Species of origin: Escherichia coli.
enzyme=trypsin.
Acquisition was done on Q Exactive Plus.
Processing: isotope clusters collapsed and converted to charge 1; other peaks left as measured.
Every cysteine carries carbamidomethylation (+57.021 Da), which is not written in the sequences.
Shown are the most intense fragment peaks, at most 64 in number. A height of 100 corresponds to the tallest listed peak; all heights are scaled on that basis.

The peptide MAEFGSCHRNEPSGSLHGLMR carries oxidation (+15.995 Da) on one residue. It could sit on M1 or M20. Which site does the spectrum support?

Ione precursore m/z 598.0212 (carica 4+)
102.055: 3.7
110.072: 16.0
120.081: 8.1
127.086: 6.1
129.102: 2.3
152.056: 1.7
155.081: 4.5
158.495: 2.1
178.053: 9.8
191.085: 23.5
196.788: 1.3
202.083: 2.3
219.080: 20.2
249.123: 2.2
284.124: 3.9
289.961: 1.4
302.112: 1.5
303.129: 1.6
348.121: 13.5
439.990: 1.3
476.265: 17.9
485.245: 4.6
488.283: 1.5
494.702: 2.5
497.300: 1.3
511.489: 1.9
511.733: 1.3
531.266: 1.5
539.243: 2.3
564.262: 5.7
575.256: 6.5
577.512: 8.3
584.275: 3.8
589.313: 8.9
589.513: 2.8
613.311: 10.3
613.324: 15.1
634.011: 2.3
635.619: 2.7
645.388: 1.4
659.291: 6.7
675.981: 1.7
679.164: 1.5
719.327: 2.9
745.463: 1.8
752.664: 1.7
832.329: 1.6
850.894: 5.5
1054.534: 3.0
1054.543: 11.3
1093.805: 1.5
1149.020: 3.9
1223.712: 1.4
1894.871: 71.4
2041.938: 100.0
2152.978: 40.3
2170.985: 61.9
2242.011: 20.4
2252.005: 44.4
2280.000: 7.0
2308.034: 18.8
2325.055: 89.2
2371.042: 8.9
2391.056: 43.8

The position is M1, as in M[Oxidation]AEFGSCHRNEPSGSLHGLMR. y17 at 1894.871, y18 at 2041.938 and y19 at 2170.985 can be explained by M1 but not by M20.

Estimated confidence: very high
Annotated peaks:
102.055 imm. E
110.072 imm. H
120.081 imm. F
155.081 b2-CH4SO
191.085 a2
219.080 b2
284.124 b3-CH4SO
348.121 b3
476.265 y4
485.245 y13³⁺
584.275 y15³⁺
613.324 y5
832.329 b15²⁺
1054.543 y10
1894.871 y17
2041.938 y18
2152.978 y19-H2O
2170.985 y19
2242.011 y20